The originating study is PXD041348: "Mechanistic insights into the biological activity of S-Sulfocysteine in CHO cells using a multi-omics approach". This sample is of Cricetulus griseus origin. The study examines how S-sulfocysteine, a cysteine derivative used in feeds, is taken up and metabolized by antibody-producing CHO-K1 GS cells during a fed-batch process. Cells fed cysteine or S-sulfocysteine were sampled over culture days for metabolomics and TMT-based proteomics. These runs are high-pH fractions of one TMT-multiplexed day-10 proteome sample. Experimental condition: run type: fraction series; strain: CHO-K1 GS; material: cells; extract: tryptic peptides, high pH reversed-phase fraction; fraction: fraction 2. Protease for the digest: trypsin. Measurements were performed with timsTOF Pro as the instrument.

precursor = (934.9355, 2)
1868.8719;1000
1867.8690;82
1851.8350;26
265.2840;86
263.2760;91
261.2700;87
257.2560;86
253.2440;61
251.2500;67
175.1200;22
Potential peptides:
- (tmtpro)-EGQWDC(cam)NQC(cam)LVR [0.60]
Annotation: y1 at 175.1200 | precursor at 1868.8719